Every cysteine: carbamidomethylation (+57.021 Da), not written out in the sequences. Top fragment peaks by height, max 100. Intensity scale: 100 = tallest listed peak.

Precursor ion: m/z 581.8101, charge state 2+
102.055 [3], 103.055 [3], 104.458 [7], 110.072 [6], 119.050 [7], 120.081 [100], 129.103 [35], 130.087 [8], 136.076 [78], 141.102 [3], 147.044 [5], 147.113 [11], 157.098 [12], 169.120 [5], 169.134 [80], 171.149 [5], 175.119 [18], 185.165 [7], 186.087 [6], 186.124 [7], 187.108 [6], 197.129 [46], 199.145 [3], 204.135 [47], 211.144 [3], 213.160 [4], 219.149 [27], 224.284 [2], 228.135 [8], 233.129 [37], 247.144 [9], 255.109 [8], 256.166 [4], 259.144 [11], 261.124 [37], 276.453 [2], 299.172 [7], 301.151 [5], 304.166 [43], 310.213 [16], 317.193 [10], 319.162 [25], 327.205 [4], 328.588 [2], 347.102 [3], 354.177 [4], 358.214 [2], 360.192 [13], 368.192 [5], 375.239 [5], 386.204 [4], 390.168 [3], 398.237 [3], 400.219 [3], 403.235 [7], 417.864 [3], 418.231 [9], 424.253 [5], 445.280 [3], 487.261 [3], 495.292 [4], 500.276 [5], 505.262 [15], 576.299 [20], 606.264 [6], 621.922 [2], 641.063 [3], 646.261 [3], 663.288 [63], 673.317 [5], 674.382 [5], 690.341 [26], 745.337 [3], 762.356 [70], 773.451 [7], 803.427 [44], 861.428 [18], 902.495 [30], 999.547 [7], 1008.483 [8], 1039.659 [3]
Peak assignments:
ion	m/z
imm Y	136.076
y2	204.135
y8	803.427
a2	233.129
b2	261.124
y1-H2O	129.103
y9	902.495
y7	690.341
y3	319.162
y6	576.299
int PVL	310.213
y5	505.262
b3	360.192
y1	147.113
y4	418.231
y1-NH3	130.087
y10	999.547
y2-H2O	186.124
int LNA	299.172
y2-NH3	187.108
y3-H2O	301.151
int PVLN	424.253
y7-NH3	673.317
y10++	500.276
int PVLNA	495.292
int LNAS	386.204
int VLN	327.205
y4-H2O	400.219
Possible sequences: {"YPVLNASVDGK": "near certain"}
PTMs: none
Chemical formula: C52H83N13O17
Mass error: +2.3 ppm
Explained intensity: 43%
Species: Bordetella bronchiseptica
Precursor neutral mass: 1161.606 Da
Stretches of unproven order: none
Apparently also in the isolation window: GVFVVGCEAAR, 2+, precursor 582.80. Ions: b2 157.098, y1 175.119, b3 304.166, y3 317.193, b4 403.235, y5 606.264, y6 663.288, y7 762.356, y8 861.428

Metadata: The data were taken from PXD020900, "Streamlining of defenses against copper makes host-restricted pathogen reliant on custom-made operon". The sample originates from Bordetella bronchiseptica. Sample details: material: cells; medium: Stainer-Scholte medium. The sample was digested using trypsin. The instrument was Q Exactive.